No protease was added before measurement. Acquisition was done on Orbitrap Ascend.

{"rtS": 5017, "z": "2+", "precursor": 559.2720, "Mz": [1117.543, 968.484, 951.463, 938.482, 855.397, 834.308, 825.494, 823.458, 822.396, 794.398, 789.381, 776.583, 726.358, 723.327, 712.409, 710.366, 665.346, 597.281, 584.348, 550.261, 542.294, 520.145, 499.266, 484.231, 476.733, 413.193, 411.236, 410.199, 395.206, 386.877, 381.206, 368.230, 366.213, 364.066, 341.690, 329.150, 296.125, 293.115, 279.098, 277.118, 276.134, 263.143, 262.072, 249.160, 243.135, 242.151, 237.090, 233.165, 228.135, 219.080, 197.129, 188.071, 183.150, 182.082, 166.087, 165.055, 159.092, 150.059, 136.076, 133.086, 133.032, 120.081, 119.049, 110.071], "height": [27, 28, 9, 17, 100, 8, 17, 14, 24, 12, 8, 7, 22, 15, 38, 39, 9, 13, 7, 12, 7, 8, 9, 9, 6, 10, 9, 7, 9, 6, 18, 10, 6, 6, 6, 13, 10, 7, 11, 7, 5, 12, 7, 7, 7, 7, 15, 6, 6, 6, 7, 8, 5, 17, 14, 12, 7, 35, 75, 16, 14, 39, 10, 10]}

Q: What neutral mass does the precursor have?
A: 1116.529 Da; that is (m/z − 1.00728) times 2.

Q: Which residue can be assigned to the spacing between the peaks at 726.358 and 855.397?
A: That is a gap of 129.039, so it matches glutamate (E) (residue mass 129.043).

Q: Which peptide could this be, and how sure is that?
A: FQHALEELM
Confidence: almost certain, 99%

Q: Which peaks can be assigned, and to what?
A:
- y1, 150.06
- y2, 263.14
- b2, 276.13
- b3, 413.19
- b4, 484.23
- b6, 726.36
- b7, 855.40
- b8, 968.48
- y8-H2O^2, 476.73
- b8-NH3, 951.46
- prec-H2O^2, 550.26
- prec, 1117.54
- H immonium, 110.07
- F immonium, 120.08

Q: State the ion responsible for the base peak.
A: m/z 855.397 is identified as b7, representing the first 7 residues (FQHALEE), charge 1+.

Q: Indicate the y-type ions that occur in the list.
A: y1 and y2.

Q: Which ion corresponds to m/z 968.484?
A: m/z 968.484 is b8: the first 8 residues (FQHALEEL), charge 1+.